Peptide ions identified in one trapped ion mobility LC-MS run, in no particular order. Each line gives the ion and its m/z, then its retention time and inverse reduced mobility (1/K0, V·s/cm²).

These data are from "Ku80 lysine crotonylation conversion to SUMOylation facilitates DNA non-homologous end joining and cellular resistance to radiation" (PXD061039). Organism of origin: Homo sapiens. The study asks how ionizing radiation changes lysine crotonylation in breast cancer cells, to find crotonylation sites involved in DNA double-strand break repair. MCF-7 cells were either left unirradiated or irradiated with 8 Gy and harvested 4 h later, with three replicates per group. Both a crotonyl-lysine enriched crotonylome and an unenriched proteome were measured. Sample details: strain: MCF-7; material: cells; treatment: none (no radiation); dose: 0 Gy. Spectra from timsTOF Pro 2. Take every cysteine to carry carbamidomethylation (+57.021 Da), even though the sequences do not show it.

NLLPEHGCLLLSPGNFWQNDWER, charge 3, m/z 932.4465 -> 1/K0 0.996, RT 77.3 min
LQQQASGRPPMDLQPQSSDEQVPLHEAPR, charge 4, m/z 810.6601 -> 1/K0 1.012, RT 31.0 min
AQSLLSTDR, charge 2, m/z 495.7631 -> 1/K0 0.859, RT 11.4 min
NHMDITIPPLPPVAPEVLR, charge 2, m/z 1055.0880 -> 1/K0 1.217, RT 74.4 min
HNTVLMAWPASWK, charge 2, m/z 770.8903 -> 1/K0 1.036, RT 50.6 min
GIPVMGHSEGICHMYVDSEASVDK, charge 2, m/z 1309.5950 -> 1/K0 1.342, RT 37.3 min
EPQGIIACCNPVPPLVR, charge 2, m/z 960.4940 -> 1/K0 1.160, RT 52.3 min
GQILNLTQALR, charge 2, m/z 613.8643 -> 1/K0 0.939, RT 48.4 min
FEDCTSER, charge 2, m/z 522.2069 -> 1/K0 0.862, RT 3.0 min
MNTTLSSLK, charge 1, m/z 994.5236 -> 1/K0 1.221, RT 16.8 min
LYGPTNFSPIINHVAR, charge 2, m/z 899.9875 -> 1/K0 1.134, RT 47.5 min
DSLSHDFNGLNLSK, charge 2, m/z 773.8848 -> 1/K0 1.063, RT 36.3 min
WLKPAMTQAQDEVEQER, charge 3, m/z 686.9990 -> 1/K0 0.896, RT 29.3 min
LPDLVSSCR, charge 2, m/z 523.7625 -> 1/K0 0.857, RT 24.1 min
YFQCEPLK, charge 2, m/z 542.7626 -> 1/K0 0.927, RT 18.2 min
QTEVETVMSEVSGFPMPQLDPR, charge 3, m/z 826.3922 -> 1/K0 0.910, RT 80.3 min
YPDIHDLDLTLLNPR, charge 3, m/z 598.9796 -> 1/K0 0.868, RT 68.2 min
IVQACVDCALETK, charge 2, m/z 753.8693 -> 1/K0 1.057, RT 26.7 min
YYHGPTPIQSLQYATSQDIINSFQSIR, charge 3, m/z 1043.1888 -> 1/K0 1.065, RT 78.5 min
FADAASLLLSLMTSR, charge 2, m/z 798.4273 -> 1/K0 1.080, RT 88.2 min
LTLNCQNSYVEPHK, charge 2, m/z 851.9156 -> 1/K0 1.089, RT 17.8 min
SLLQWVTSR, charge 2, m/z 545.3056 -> 1/K0 0.893, RT 54.0 min
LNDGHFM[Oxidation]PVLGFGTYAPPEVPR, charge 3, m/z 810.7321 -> 1/K0 0.895, RT 60.8 min
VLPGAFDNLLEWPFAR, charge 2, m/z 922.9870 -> 1/K0 1.134, RT 85.8 min
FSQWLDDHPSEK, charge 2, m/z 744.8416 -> 1/K0 1.026, RT 20.1 min
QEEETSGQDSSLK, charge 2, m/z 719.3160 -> 1/K0 0.966, RT 4.4 min
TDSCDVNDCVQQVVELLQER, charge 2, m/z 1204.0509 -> 1/K0 1.244, RT 78.8 min
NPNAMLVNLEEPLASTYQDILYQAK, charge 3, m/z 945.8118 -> 1/K0 1.037, RT 84.2 min
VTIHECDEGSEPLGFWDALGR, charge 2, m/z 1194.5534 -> 1/K0 1.280, RT 62.8 min
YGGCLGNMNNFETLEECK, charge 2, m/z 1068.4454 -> 1/K0 1.183, RT 47.3 min